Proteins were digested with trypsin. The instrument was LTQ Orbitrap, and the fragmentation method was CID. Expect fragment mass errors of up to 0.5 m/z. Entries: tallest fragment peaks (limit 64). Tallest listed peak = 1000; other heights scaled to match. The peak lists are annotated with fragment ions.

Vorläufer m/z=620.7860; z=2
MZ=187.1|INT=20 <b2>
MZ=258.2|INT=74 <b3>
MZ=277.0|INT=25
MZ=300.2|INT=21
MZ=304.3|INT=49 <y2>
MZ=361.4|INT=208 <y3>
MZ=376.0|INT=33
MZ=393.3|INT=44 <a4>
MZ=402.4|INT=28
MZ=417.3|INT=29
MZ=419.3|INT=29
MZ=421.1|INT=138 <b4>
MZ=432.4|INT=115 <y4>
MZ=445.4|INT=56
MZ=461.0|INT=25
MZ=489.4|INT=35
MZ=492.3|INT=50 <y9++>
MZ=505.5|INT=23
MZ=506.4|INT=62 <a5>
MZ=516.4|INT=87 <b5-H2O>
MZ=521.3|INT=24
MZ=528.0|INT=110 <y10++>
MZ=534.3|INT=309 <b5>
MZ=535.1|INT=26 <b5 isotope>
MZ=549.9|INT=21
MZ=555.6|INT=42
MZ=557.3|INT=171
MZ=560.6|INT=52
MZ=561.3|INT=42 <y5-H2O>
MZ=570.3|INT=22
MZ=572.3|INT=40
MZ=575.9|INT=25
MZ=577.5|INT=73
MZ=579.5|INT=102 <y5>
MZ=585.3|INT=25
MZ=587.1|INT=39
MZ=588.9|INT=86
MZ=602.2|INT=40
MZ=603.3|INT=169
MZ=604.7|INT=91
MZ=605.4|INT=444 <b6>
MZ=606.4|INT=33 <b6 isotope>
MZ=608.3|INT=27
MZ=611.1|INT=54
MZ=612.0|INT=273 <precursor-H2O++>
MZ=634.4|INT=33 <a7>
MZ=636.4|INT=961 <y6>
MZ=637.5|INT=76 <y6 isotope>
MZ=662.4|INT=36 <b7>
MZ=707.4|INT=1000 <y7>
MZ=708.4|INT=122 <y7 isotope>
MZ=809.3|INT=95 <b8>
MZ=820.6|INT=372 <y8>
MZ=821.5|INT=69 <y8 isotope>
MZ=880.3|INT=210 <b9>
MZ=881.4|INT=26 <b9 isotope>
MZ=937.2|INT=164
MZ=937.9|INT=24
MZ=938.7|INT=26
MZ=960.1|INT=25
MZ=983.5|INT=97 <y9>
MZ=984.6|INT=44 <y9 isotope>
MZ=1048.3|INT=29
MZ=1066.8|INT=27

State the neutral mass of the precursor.
The m/z less the proton mass (1.00728), all multiplied by 2, is 1239.557 Da.

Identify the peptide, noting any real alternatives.
GEAYIAGM(ox)AGER [firm]